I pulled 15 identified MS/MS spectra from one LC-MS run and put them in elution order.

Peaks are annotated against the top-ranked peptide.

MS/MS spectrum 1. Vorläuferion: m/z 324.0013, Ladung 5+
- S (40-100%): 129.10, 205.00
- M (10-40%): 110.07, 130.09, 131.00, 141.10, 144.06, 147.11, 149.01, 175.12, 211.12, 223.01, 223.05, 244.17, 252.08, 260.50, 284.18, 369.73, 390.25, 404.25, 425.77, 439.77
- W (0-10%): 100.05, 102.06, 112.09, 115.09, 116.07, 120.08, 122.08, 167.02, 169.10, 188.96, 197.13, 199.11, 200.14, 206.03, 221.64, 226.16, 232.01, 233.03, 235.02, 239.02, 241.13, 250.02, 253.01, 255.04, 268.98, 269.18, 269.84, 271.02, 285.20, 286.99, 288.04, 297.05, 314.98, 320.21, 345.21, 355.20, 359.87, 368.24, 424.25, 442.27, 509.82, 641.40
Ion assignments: y(1)+ +K 147.11; y(2)+ +P 244.17; y(3)+ +T 345.21; y(4)+ +P 442.27; y(4)++ 221.64; y(6)+ +AK 641.40; y(7)++ +P 369.73; b(5)++ 320.21; b(7)++ +PA 404.25; b(7)+++ 269.84; b(8)++ +A 439.77; y(1)-H2O+ 129.10; y(1)-NH3+ 130.09; y(2)-H2O+ 226.16; y(4)-H2O+ 424.25; b(2)-NH3+ 241.13; b(3)-H2O+ 368.24; R-NH3 immonium 112.09
Putative peptide: TRKPRPAAPAKPTPK
Estimated probability: 99%

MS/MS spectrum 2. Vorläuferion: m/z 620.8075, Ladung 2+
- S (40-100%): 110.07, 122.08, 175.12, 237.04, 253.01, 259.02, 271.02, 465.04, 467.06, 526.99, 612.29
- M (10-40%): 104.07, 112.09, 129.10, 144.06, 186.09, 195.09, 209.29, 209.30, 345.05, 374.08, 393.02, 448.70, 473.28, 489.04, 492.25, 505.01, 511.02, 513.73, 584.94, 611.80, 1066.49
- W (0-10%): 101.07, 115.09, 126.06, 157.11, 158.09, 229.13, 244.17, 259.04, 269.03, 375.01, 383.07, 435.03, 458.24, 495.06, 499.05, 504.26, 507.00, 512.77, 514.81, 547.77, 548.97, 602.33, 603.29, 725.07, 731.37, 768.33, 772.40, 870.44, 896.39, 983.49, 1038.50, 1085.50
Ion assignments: y(1)+ +R 175.12; y(4)+ +QVA 473.28; y(5)+ +E 602.33; y(6)+ +E 731.37; y(8)++ +HR 512.77; b(6)+ 768.33; b(7)+ +Q 896.39; b(7)++ 448.70; b(9)+ +VA 1066.49; y(1)-H2O+ 157.11; y(1)-NH3+ 158.09; y(2)-NH3+ 229.13; y(7)-NH3+ 870.44; y(8)-NH3++ 504.26; y(9)-NH3++ 547.77; a(9)+ 1038.50; parent-H2O++ 611.80; parent-NH3++ 612.29; Q immonium 101.07; H immonium 110.07; R-NH3 immonium 112.09
Putative peptide: [Acetyl]-SSHREEQVAR
Estimated probability: 99%

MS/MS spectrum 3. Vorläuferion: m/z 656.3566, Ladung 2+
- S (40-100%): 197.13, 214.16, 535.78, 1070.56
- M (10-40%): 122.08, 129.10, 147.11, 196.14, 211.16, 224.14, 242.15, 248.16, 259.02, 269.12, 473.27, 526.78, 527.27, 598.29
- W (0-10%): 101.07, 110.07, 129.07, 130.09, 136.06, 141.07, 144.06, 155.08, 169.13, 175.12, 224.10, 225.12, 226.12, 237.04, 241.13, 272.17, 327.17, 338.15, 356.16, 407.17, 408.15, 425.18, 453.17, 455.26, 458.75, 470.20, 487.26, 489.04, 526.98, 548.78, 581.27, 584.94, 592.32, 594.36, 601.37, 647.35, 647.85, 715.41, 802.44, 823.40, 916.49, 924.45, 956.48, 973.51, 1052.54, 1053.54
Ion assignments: y(1)+ +K 147.11; y(2)+ +T 248.16; y(4)+ +PQ 473.27; y(5)+ +K 601.37; y(6)+ +N 715.41; y(7)+ +S 802.44; y(8)+ +N 916.49; y(8)++ 458.75; y(9)+ +G 973.51; y(9)++ 487.26; y(10)+ +P 1070.56; y(10)++ 535.78; y(11)++ +L 592.32; b(2)+ +QL 242.15; y(1)-H2O+ 129.10; y(1)-NH3+ 130.09; y(4)-H2O+ 455.26; y(9)-NH3+ 956.48; y(10)-H2O+ 1052.54; y(10)-NH3+ 1053.54; y(10)-H2O++ 526.78; y(10)-NH3++ 527.27; b(2)-H2O+ 224.14; b(2)-NH3+ 225.12; a(1)+ 101.07; a(2)+ 214.16; parent-H2O++ 647.35; internal PG 155.08; internal PQ 226.12; internal PGN 269.12; internal PQT 327.17; internal PGNS 356.16; internal PGNSN 470.20; internal PGNSNK 598.29; parent-H2O++ isotope 647.85
Putative peptide: QLPGNSNKPQTK
Estimated probability: 99%

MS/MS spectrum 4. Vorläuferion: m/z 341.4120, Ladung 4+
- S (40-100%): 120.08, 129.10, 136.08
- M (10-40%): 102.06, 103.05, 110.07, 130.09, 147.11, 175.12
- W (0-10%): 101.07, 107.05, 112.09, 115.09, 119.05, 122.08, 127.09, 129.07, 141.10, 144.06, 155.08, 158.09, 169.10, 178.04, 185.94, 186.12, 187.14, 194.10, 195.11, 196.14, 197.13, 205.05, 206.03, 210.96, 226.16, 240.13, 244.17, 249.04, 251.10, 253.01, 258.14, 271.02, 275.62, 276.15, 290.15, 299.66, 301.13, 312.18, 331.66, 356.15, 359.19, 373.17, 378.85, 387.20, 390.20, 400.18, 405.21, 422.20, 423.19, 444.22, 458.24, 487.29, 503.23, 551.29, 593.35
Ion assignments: y(1)+ +K 147.11; y(2)+ +E 276.15; y(3)+ +M[Oxidation] 423.19; y(4)+ +K 551.29; y(6)++ +YE 422.20; b(3)+ +FKE 405.21; y(1)-H2O+ 129.10; y(1)-NH3+ 130.09; y(2)-H2O+ 258.14; y(3)-CH4SO+ 359.19; y(4)-CH4SO+ 487.29; y(5)-H2O++ 331.66; y(6)-CH4SO++ 390.20; b(3)-H2O+ 387.20; b(3)-H2O++ 194.10; internal KED 373.17; E immonium 102.06; F immonium 120.08; Y immonium 136.08
Putative peptide: FKEDYEKM[Oxidation]EK
Estimated probability: 99%

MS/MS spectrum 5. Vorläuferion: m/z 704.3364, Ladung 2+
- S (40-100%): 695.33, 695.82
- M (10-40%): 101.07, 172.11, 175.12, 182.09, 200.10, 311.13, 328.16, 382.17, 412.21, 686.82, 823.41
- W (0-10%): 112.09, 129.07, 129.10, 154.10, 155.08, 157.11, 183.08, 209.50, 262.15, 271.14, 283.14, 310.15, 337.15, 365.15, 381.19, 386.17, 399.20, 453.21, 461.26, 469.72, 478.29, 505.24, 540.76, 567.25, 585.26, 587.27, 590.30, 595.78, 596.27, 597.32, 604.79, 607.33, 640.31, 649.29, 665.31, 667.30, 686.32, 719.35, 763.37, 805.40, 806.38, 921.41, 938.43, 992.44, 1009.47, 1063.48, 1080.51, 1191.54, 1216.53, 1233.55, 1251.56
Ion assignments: y(1)+ +R 175.12; y(3)+ +FR 478.29; y(4)+ +E 607.33; y(6)+ +SE 823.41; y(6)++ 412.21; y(7)+ +D 938.43; y(7)++ 469.72; y(8)+ +A 1009.47; y(8)++ 505.24; y(9)+ +A 1080.51; y(9)++ 540.76; y(10)++ +Q 604.79; y(11)++ +A 640.31; b(2)+ +QA 200.10; b(3)+ +Q 328.16; b(4)+ +A 399.20; b(6)+ +AD 585.26; b(11)+ 1233.55; y(1)-H2O+ 157.11; y(3)-NH3+ 461.26; y(4)-NH3+ 590.30; y(5)-NH3+ 719.35; y(6)-H2O+ 805.40; y(6)-NH3+ 806.38; y(7)-NH3+ 921.41; y(8)-NH3+ 992.44; y(9)-NH3+ 1063.48; y(10)-NH3+ 1191.54; y(10)-H2O++ 595.78; y(10)-NH3++ 596.27; b(2)-H2O+ 182.09; b(2)-NH3+ 183.08; b(3)-H2O+ 310.15; b(3)-NH3+ 311.13; b(4)-H2O+ 381.19; b(4)-NH3+ 382.17; b(5)-NH3+ 453.21; b(6)-H2O+ 567.25; b(11)-NH3+ 1216.53; a(1)+ 101.07; a(2)+ 172.11; parent-H2O++ 695.33; parent-NH3++ 695.82; internal AQA 271.14; internal QAAD 386.17; R-NH3 immonium 112.09
Putative peptide: QAQAADSEEFRR
Estimated probability: 99%

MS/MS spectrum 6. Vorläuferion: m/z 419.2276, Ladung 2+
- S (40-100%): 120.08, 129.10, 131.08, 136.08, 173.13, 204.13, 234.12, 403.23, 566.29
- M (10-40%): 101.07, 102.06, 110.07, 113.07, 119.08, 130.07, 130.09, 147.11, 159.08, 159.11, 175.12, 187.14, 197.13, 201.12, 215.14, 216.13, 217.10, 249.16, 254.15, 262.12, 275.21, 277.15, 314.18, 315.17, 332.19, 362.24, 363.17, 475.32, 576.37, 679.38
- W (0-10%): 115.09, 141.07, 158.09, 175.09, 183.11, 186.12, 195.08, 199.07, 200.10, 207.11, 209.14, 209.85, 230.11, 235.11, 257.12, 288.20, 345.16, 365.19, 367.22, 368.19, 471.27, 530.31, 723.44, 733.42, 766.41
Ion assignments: y(1)+ +K 147.11; y(2)+ +G 204.13; y(3)+ +Q 332.19; y(4)+ +A 403.23; y(5)+ +Y 566.29; y(6)+ +L 679.38; y(7)+ +S 766.41; b(2)+ +AS 159.08; y(1)-H2O+ 129.10; y(1)-NH3+ 130.09; y(2)-H2O+ 186.12; y(3)-H2O+ 314.18; y(3)-NH3+ 315.17; b(2)-H2O+ 141.07; b(3)-H2O+ 254.15; a(2)+ 131.08; internal AQG 257.12; Q immonium 101.07; Y immonium 136.08
Putative peptide: ASLYAQGK
Estimated probability: 99%
Apparently also in the isolation window: NFTISKK, charge 2, m/z 419.25; its peaks: b(2)+ 262.12; y(2)+ 275.21; y(3)+ 362.24; b(3)+ 363.17; y(4)+ 475.32; y(5)+ 576.37; y(6)+ 723.44

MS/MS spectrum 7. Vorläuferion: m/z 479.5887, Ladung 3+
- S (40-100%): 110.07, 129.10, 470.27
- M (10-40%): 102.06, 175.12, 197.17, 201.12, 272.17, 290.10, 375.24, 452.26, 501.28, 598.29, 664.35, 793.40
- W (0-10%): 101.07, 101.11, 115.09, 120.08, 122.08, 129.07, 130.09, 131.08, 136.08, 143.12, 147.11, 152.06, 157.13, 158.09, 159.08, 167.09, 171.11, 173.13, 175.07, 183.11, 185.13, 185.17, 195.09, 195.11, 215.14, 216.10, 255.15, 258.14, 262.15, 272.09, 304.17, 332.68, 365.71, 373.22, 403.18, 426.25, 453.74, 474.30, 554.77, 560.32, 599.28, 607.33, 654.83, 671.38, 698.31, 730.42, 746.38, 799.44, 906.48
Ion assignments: y(1)+ +R 175.12; y(2)+ +P 272.17; y(3)+ +T 373.22; y(4)+ +P 470.27; y(5)+ +H 607.33; y(5)++ 304.17; y(6)+ +G 664.35; y(6)++ 332.68; y(7)+ +E 793.40; y(8)+ +L 906.48; y(8)++ 453.74; y(10)++ +SD 554.77; y(11)++ +S 598.29; y(12)++ +I 654.83; y(1)-NH3+ 158.09; y(2)-NH3+ 255.15; y(4)-H2O+ 452.26; a(1)+ 101.11; internal SSD-H2O 272.09; internal SSD 290.10; internal ISSD 403.18; E immonium 102.06; H immonium 110.07
Putative peptide: KISSDLEGHPTPR
Estimated probability: 99%

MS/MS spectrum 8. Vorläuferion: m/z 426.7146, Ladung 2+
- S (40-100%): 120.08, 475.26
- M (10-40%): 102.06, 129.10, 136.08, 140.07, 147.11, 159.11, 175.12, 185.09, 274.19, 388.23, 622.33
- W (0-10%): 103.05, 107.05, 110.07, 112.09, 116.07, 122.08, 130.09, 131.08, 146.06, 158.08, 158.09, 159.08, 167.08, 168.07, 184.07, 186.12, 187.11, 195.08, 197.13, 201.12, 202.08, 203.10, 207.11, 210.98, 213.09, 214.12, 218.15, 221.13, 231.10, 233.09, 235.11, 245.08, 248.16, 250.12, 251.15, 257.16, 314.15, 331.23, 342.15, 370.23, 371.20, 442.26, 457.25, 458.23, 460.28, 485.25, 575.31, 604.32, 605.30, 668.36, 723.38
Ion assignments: y(1)+ +R 175.12; y(2)+ +V 274.19; y(3)+ +N 388.23; y(4)+ +S 475.26; y(5)+ +F 622.33; y(6)+ +T 723.38; b(2)+ +ET 231.10; y(1)-NH3+ 158.09; y(2)-NH3+ 257.16; y(3)-NH3+ 371.20; y(4)-H2O+ 457.25; y(4)-NH3+ 458.23; y(5)-H2O+ 604.32; y(5)-NH3+ 605.30; b(2)-H2O+ 213.09; a(1)+ 102.06; a(2)+ 203.10; internal SN-H2O 184.07; internal NV-CO 186.12; internal SN 202.08; internal FS-CO 207.11; internal NV 214.12; internal FS 235.11; R-NH3 immonium 112.09; F immonium 120.08
Putative peptide: ETFSNVR
Estimated probability: 99%

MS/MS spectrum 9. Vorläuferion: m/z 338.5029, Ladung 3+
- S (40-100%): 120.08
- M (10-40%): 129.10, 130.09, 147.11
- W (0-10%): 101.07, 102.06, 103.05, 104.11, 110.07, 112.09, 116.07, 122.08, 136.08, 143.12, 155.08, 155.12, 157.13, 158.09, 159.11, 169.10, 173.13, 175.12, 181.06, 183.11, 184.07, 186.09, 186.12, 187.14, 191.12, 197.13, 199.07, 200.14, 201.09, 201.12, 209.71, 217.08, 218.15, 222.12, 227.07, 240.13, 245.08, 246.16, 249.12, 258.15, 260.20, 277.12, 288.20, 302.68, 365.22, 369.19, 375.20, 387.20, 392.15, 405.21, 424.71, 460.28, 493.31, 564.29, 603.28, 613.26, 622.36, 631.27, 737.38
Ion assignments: y(1)+ +K 147.11; y(2)+ +A 218.15; y(3)+ +F 365.22; y(3)++ 183.11; y(4)+ +K 493.31; y(5)+ +E 622.36; y(6)+ +D 737.38; y(6)++ 369.19; b(2)+ +FE 277.12; b(3)+ +D 392.15; y(1)-H2O+ 129.10; y(1)-NH3+ 130.09; y(2)-H2O+ 200.14; y(2)-NH3+ 201.12; y(5)-H2O++ 302.68; y(7)-H2O++ 424.71; b(5)-H2O+ 631.27; a(2)+ 249.12; internal ED-CO 217.08; internal ED-H2O 227.07; internal EK-H2O 240.13; internal ED 245.08; internal EK 258.15; internal EKF-H2O 387.20; internal EKF 405.21; E immonium 102.06; F immonium 120.08
Putative peptide: FEDEKFAK
Estimated probability: 99%

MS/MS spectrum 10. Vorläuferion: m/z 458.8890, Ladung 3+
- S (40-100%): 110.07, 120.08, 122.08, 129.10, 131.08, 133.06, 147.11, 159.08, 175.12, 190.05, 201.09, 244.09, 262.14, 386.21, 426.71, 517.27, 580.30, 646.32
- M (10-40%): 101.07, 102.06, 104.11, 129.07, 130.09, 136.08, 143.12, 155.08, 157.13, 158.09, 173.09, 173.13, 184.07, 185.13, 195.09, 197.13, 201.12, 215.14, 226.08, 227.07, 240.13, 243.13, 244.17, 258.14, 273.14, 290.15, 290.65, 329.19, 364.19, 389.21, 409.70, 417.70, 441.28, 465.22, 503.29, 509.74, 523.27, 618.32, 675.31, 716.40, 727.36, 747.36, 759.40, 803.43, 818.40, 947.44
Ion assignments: y(1)+ +K 147.11; y(4)+ +ARE 503.29; y(5)+ +D 618.32; y(6)+ +E 747.36; y(7)+ +A 818.40; y(7)++ 409.70; y(8)+ +E 947.44; y(9)++ +A 509.74; b(2)+ +DQ 244.09; y(1)-H2O+ 129.10; y(1)-NH3+ 130.09; y(2)-H2O+ 258.14; y(8)-H2O++ 465.22; b(2)-H2O+ 226.08; b(2)-NH3+ 227.07; Q immonium 101.07; E immonium 102.06
Putative peptide: DQLAEAEDAREK
Estimated probability: 99%

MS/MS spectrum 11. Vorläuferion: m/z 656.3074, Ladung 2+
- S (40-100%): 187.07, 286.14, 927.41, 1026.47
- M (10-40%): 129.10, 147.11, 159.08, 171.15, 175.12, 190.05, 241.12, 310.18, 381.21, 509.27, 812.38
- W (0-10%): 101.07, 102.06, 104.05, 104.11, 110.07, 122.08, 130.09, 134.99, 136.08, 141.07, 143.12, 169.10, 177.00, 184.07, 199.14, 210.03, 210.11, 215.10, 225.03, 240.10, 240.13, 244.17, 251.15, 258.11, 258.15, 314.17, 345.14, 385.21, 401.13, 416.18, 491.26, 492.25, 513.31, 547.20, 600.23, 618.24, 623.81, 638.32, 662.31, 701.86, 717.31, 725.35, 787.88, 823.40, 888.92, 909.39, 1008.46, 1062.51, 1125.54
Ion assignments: y(1)+ +K 147.11; y(2)+ +Y 310.18; y(3)+ +A 381.21; y(4)+ +Q 509.27; y(5)+ +E 638.32; y(6)+ +S 725.35; y(7)+ +S 812.38; y(8)+ +D 927.41; y(9)+ +V 1026.47; y(10)+ +V 1125.54; b(2)+ +DA 187.07; b(3)+ +V 286.14; b(4)+ +V 385.21; y(1)-H2O+ 129.10; y(1)-NH3+ 130.09; y(4)-H2O+ 491.26; y(4)-NH3+ 492.25; y(8)-H2O+ 909.39; y(9)-H2O+ 1008.46; a(2)+ 159.08; a(3)+ 258.15; internal VV-CO 171.15; internal VV 199.14; internal VD 215.10; internal EQ-H2O 240.10; internal EQ 258.11; internal VVD 314.17; internal SEQ 345.14; internal SEQA 416.18; Q immonium 101.07; E immonium 102.06; Y immonium 136.08
Putative peptide: DAVVDSSEQAYK
Estimated probability: 99%

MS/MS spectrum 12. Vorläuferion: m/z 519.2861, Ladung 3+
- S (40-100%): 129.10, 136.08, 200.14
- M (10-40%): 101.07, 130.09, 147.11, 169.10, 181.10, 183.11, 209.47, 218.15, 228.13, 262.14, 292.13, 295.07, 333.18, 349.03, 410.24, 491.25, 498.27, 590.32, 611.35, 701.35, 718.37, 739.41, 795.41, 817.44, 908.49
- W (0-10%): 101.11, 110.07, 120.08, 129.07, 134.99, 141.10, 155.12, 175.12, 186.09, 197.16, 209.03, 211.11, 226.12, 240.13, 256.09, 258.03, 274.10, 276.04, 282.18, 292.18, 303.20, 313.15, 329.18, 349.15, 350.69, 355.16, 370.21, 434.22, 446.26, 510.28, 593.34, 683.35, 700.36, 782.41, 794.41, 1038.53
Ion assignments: y(1)+ +K 147.11; y(2)+ +A 218.15; y(4)+ +SE 434.22; y(5)+ +G 491.25; y(6)+ +V 590.32; y(7)+ +Q 718.37; y(8)+ +V 817.44; b(5)+ 498.27; b(6)+ +I 611.35; b(7)+ +Q 739.41; b(7)++ 370.21; y(1)-H2O+ 129.10; y(1)-NH3+ 130.09; y(2)-H2O+ 200.14; y(3)-H2O+ 329.18; y(7)-H2O+ 700.36; y(7)-NH3+ 701.35; y(7)-H2O++ 350.69; b(3)-NH3+ 313.15; b(6)-H2O+ 593.34; internal GSE-H2O 256.09; internal GSE 274.10; internal PAI 282.18; internal PAIQ 410.24; Q immonium 101.07; K immonium 101.11
Putative peptide: NSKPAIQVQVGSEAK
Estimated probability: 99%

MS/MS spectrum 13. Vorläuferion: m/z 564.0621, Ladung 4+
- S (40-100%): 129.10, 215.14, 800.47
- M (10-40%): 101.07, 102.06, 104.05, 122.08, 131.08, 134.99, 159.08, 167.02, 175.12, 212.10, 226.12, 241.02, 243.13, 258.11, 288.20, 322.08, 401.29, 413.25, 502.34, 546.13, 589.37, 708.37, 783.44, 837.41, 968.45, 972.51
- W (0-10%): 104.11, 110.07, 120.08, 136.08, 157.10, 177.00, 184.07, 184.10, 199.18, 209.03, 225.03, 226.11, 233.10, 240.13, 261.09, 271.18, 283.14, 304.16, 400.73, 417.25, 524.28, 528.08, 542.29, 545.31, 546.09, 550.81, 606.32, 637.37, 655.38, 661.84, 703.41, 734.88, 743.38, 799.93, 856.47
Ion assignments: y(1)+ +R 175.12; y(2)+ +I 288.20; y(3)+ +I 401.29; y(4)+ +T 502.34; y(5)+ +S 589.37; y(6)+ +N 703.41; y(7)+ +P 800.47; y(7)++ 400.73; y(9)+ +GD 972.51; y(10)++ +K 550.81; y(13)++ +QEQ 743.38; y(14)++ +I 799.93; y(15)++ +L 856.47; b(2)+ +LE 243.13; b(5)+ +GNK 542.29; b(6)+ +L 655.38; y(2)-NH3+ 271.18; y(7)-NH3+ 783.44; y(11)-NH3++ 606.32; y(13)-NH3++ 734.88; b(5)-H2O+ 524.28; b(6)-H2O+ 637.37; a(2)+ 215.14; internal GNKL 413.25; Q immonium 101.07; E immonium 102.06
Putative peptide: LEGNKLIQEQKGDPNSTIIR
Estimated probability: 99%
Apparently also in the isolation window: SAMEYQLER, charge 2, m/z 563.76; its peaks: b(2)+ 159.08; y(2)+ 304.16; y(3)+ 417.25; y(4)+ 545.31; y(5)+ 708.37; y(6)+ 837.41; y(7)+ 968.45

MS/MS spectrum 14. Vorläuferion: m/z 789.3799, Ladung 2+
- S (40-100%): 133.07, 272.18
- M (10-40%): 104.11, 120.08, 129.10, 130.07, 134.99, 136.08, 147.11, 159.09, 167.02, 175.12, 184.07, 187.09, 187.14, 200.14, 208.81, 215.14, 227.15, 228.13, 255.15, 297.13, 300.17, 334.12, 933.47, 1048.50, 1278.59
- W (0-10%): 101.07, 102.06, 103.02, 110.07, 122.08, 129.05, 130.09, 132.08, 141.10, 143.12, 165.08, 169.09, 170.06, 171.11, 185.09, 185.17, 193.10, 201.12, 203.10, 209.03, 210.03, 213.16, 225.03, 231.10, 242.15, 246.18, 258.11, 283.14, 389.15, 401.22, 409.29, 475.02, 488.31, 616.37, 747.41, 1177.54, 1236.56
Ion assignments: y(1)+ +K 147.11; y(2)+ +V 246.18; y(4)+ +EL 488.31; y(5)+ +Q 616.37; y(6)+ +M 747.41; y(8)+ +GE 933.47; y(9)+ +D 1048.50; y(10)+ +E 1177.54; y(11)+ +T 1278.59; b(2)+ +WI 300.17; b(3)+ +T 401.22; y(1)-H2O+ 129.10; y(1)-NH3+ 130.09; a(2)+ 272.18; internal EMQ 389.15; Q immonium 101.07; E immonium 102.06; W immonium 159.09
Putative peptide: WITEDGEMQELVK
Estimated probability: 99%

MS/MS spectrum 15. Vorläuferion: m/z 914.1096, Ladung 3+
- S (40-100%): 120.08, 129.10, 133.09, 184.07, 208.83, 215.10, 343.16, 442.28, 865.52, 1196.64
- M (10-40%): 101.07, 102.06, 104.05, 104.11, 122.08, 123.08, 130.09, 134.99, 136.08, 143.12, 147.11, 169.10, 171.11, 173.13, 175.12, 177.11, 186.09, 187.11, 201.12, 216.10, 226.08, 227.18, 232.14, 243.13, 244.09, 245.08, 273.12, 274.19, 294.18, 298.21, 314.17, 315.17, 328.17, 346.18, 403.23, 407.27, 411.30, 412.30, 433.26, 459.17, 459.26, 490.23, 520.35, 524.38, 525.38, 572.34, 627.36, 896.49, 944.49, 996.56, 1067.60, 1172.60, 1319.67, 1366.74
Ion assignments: y(1)+ +K 147.11; y(2)+ +F 294.18; y(3)+ +L 407.27; y(4)+ +L 520.35; y(7)+ +PTF 865.52; y(7)++ 433.26; y(8)+ +M 996.56; y(9)+ +A 1067.60; y(10)+ +E 1196.64; y(12)+ +GI 1366.74; b(2)+ +VD 215.10; b(3)+ +V 314.17; y(1)-H2O+ 129.10; y(1)-NH3+ 130.09; a(2)+ 187.11; internal AGS 216.10; internal GSQ 273.12; internal PTF-H2O 328.17; internal PTF 346.18; internal DVDE 459.17; internal PTFL 459.26; internal PTFLL 572.34; Q immonium 101.07; E immonium 102.06; M immonium 104.05; F immonium 120.08
Putative peptide: VDVDENEETAGSQGIEAMPTFLLFK
Estimated probability: 90%

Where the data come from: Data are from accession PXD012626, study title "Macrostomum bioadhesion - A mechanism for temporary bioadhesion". Sample: Macrostomum lignano. Recorded for this sample: strain: DV1. The protein sample was treated with trypsin for digestion. MS2 spectra: HCD, acquired on Q Exactive.